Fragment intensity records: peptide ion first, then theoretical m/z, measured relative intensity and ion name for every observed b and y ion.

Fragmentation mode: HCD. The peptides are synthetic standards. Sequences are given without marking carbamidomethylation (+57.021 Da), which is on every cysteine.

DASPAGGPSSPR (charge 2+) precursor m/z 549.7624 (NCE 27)
[175.119,1] <y1>, [187.071,7] <b2>, [272.172,2] <y2>,
[274.103,8] <b3>, [300.659,1] <y6(2+)>, [329.169,1] <y7(2+)>,
[359.204,1] <y3>, [364.688,1] <y8(2+)>, [371.156,1] <b4>,
[413.214,100] <y9(2+)>, [442.193,1] <b5>, [446.236,1] <y4>,
[456.730,26] <y10(2+)>, [492.249,1] <y11(2+)>, [499.215,1] <b6>,
[543.289,5] <y5>, [556.236,1] <b7>, [600.310,4] <y6>,
[653.289,1] <b8>, [657.331,12] <y7>, [728.369,5] <y8>,
[740.321,1] <b9>, [825.421,16] <y9>, [827.353,1] <b10>,
[912.453,1] <y10>

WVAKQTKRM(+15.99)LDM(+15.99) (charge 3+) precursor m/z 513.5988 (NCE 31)
[166.053,32] <y1>, [281.080,7] <y2>, [286.155,12] <b2>,
[357.192,1] <b3>, [394.164,2] <y3>, [527.755,4] <y8(2+)>,
[573.316,1] <b9(2+)>, [591.802,8] <y9(2+)>, [613.346,4] <b5>,
[627.321,100] <y10(2+)>, [629.858,2] <b10(2+)>, [676.855,45] <y11(2+)>,
[687.372,14] <b11(2+)>, [697.301,2] <y5>, [926.443,3] <y7>,
[1054.502,1] <y8>

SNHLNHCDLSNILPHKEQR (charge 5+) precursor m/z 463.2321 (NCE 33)
[175.119,13] <y1>, [202.082,9] <b2>, [265.480,4] <y6(3+)>,
[280.661,2] <y4(2+)>, [303.175,29] <y7(3+)>, [303.178,29] <y2>,
[339.141,11] <b3>, [349.191,84] <y5(2+)>, [352.167,4] <b6(2+)>,
[397.717,100] <y6(2+)>, [432.220,24] <y3>, [452.225,6] <b4>,
[454.259,10] <y7(2+)>, [489.696,73] <b8(2+)>, [546.238,25] <b9(2+)>,
[560.315,74] <y4>, [566.268,5] <b5>, [589.754,15] <b10(2+)>,
[646.775,20] <b11(2+)>, [697.374,27] <y5>, [703.318,9] <b12(2+)>,
[703.327,9] <b6>, [794.427,18] <y6>, [863.358,1] <b7>,
[907.511,2] <y7>, [978.385,5] <b8>, [1091.469,3] <b9>,
[1178.501,1] <b10>, [1292.544,2] <b11>

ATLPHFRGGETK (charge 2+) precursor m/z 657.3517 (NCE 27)
[147.113,5] <y1>, [173.092,6] <b2>, [248.160,13] <y2>,
[466.241,5] <y8(2+)>, [491.246,6] <y5>, [514.767,100] <y9(2+)>,
[520.288,3] <b5>, [533.775,4] <b10(2+)>, [571.309,20] <y10(2+)>,
[584.299,6] <b11(2+)>, [621.833,3] <y11(2+)>, [647.347,3] <y6>,
[794.416,5] <y7>, [823.457,2] <b7>, [931.474,6] <y8>,
[1028.527,38] <y9>, [1066.543,13] <b10>, [1141.611,2] <y10>

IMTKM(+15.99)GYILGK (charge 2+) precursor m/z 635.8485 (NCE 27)
[147.113,49] <y1>, [204.134,73] <y2>, [245.132,34] <b2>,
[317.218,41] <y3>, [346.180,17] <b3>, [430.302,14] <y4>,
[463.262,14] <y8(2+)>, [513.786,66] <y9(2+)>, [579.307,100] <y10(2+)>,
[650.387,17] <y6>, [797.423,37] <y7>, [841.395,15] <b7>,
[925.518,11] <y8>, [954.479,21] <b8>, [1026.565,70] <y9>,
[1067.563,15] <b9>

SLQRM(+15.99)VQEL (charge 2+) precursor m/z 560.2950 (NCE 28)
[132.102,28] <y1>, [201.123,32] <b2>, [261.145,16] <y2>,
[316.663,7] <b5(2+)>, [329.182,4] <b3>, [366.197,14] <b6(2+)>,
[389.203,10] <y3>, [430.226,35] <b7(2+)>, [460.237,3] <y7(2+)>,
[485.283,8] <b4>, [488.271,1] <y4>, [494.748,42] <b8(2+)>,
[516.779,1] <y8(2+)>, [632.318,17] <b5>, [635.307,1] <y5>,
[731.387,81] <b6>, [791.408,16] <y6>, [859.445,100] <b7>,
[919.467,30] <y7>, [988.488,34] <b8>

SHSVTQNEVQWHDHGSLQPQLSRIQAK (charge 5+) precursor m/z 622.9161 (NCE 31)
[147.113,24] <y1>, [218.150,14] <y2>, [225.098,100] <b2>,
[256.627,5] <b5(2+)>, [312.130,34] <b3>, [320.656,2] <b6(2+)>,
[346.208,4] <y3>, [377.678,6] <b7(2+)>, [408.259,1] <y7(2+)>,
[411.199,31] <b4>, [442.199,6] <b8(2+)>, [459.293,2] <y4>,
[472.288,3] <y8(2+)>, [512.246,25] <b5>, [520.814,58] <y9(2+)>,
[584.844,2] <y10(2+)>, [605.659,3] <y16(3+)>, [615.394,2] <y5>,
[640.305,18] <b6>, [648.298,2] <b17(3+)>, [667.685,5] <y17(3+)>,
[702.426,18] <y6>, [710.371,2] <y18(3+)>, [713.412,4] <y13(2+)>,
[717.331,2] <b12(2+)>, [754.348,14] <b7>, [781.942,8] <y14(2+)>,
[815.510,18] <y7>, [839.455,3] <y15(2+)>, [883.390,10] <b8>,
[907.985,4] <y16(2+)>, [1040.621,55] <y9>, [1168.680,2] <y10>

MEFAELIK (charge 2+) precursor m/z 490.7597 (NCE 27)
[147.113,8] <y1>, [260.197,7] <y2>, [261.090,45] <b2>,
[360.718,2] <y6(2+)>, [373.281,6] <y3>, [408.159,3] <b3>,
[479.196,1] <b4>, [502.324,5] <y4>, [573.361,19] <y5>,
[608.238,1] <b5>, [720.429,100] <y6>, [849.472,44] <y7>